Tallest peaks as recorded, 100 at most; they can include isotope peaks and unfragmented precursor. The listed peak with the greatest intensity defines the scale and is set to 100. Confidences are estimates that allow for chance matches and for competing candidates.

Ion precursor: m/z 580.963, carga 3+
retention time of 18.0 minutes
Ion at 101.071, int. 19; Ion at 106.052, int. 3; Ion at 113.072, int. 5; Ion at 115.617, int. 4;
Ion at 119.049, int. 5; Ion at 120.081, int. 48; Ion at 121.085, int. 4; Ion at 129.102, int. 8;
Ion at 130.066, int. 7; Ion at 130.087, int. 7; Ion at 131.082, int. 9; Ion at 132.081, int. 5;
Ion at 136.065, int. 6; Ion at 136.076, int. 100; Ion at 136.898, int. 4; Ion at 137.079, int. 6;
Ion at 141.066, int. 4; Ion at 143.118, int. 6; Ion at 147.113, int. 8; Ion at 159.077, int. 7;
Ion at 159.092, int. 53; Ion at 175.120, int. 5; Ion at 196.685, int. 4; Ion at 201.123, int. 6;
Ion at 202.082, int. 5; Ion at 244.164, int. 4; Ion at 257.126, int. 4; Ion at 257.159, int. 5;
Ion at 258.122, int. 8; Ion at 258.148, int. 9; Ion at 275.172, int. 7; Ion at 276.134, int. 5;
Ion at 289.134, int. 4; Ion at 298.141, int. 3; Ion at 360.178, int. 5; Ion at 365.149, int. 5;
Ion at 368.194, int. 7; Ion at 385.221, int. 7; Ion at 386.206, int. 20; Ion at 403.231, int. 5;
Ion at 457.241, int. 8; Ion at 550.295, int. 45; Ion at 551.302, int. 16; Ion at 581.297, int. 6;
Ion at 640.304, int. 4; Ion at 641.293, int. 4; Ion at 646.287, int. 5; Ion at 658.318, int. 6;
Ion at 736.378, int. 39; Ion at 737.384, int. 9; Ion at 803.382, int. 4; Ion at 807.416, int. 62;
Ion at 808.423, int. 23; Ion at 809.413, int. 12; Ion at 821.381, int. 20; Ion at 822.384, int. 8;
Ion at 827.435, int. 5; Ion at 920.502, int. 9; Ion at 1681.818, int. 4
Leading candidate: ASQGISNYLAWFQQK (very strong, 99%)
Formula: C80H117N21O23; Theoretical neutral mass: 1739.8631 Da; Matched intensity: 84%; Cleavages seen: 10 of 14; Organism: Homo sapiens; Observed mass: 1739.867 Da; Order taken from the database: A1-S2, Q3-I5, S6-N7
What each peak is: immonium Y at 136.076, y6 at 807.416, immonium W at 159.092, immonium F at 120.081, y4 at 550.295, y5 at 736.378, y6 isotope at 808.423, y3-NH3 at 386.206, b8 at 821.381, immonium Q at 101.071, y4 isotope at 551.302, a2 at 131.082, y7 at 920.502, y2-NH3 at 258.148, y5 isotope at 737.384, b5 at 457.241, y1-H2O at 129.102, y1 at 147.113, b8 isotope at 822.384, int(AW) at 258.122, y1-NH3 at 130.087, b2 at 159.077, y2 at 275.172, y3-H2O at 385.221, b7 at 658.318, immonium Y isotope at 137.079, int(IS) at 201.123, int(SNY) at 365.149, y5-NH3++ at 360.178, int(FQ) at 276.134, y3 at 403.231, int(SN) at 202.082, b7-H2O at 640.304, immonium F isotope at 121.085, b7-NH3 at 641.293, int(QQ) at 257.126, b2-H2O at 141.066

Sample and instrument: organism=Homo sapiens. For digestion, trypsin was used. Fragmentation mode: HCD.